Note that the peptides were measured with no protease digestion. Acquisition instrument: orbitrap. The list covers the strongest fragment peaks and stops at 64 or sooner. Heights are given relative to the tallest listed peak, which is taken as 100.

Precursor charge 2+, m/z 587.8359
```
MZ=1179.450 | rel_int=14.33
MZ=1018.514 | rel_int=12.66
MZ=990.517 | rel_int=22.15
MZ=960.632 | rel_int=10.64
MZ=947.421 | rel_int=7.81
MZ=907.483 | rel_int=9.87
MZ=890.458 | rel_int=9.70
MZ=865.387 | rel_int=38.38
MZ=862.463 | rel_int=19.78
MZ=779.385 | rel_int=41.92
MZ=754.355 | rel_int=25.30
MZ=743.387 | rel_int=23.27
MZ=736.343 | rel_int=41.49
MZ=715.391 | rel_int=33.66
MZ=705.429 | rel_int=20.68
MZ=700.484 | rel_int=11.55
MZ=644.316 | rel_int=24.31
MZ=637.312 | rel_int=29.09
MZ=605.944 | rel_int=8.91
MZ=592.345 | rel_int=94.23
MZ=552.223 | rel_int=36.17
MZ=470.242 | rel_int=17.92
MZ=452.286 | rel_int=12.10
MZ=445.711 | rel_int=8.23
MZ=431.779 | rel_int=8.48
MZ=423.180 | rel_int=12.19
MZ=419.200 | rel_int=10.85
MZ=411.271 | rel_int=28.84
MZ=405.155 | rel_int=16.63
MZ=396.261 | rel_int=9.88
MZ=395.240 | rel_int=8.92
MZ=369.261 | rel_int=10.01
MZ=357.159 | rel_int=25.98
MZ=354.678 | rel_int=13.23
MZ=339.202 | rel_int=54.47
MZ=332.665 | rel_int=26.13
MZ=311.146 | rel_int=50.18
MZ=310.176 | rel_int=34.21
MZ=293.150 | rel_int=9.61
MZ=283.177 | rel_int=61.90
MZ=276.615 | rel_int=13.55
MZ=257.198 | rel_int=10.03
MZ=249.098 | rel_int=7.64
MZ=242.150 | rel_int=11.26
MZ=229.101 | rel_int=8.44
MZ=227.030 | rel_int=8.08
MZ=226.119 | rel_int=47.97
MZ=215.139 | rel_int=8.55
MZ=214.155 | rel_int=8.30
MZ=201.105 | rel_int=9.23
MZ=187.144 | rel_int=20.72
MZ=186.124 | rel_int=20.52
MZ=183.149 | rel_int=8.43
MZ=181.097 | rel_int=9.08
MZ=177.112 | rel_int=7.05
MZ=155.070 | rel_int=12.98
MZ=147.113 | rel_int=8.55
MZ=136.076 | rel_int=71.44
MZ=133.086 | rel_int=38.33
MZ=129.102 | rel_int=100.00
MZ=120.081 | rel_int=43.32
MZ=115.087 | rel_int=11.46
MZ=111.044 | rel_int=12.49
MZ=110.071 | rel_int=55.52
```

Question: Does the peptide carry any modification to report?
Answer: None.

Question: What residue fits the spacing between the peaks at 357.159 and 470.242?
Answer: For a gap of 113.083, the match is leucine or isoleucine (L/I), with residue mass 113.084.

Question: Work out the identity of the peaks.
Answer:
310.176  y2
592.345  y5
705.429  y6
229.101  b2
357.159  b3
470.242  b4
293.150  y2-NH3
201.105  a2
136.076  Y immonium

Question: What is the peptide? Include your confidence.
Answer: MPQIIPGKKY
Assignment confidence: secure, 98%
Apparently also in the isolation window: RIMENVFQH (2+), giving b5 644.316, b6 743.387, b7 890.458, b8 1018.514